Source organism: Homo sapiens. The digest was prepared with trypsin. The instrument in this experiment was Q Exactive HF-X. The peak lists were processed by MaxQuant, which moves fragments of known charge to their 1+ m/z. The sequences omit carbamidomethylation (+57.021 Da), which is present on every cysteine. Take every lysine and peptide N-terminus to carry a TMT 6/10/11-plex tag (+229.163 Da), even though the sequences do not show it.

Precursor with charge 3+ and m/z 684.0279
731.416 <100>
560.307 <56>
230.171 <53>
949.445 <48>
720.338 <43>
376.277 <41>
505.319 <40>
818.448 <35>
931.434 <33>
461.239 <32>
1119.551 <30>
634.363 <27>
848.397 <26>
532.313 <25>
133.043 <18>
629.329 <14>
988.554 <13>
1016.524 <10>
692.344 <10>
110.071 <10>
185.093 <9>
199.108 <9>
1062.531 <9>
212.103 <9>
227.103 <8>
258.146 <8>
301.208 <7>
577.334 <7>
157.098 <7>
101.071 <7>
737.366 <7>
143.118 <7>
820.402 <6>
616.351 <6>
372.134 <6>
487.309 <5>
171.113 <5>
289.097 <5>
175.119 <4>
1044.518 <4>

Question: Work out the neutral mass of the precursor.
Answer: The neutral mass is 2049.062 Da, from (m/z − 1.00728) × 3.

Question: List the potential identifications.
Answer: ACVCQTLGISPEEK
Est. probability: 0.99

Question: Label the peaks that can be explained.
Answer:
- y4, 731.416
- b3, 560.307
- tag ion, 230.171
- b6, 949.445
- b4, 720.338
- y1, 376.277
- y2, 505.319
- y5, 818.448
- b6-H2O, 931.434
- b2, 461.239
- b8, 1119.551
- y3, 634.363
- b5, 848.397
- a3, 532.313
- immonium C(cam), 133.043
- y7, 988.554
- a4, 692.344
- SP internal, 185.093
- PE-CO internal, 199.108
- b7, 1062.531
- PE internal, 227.103
- GIS internal, 258.146
- b1, 301.208
- SP-CO internal, 157.098
- immonium Q, 101.071
- LG-CO internal, 143.118
- a5, 820.402
- y3-H2O, 616.351
- y2-H2O, 487.309
- LG internal, 171.113
- CQ internal, 289.097
- b7-H2O, 1044.518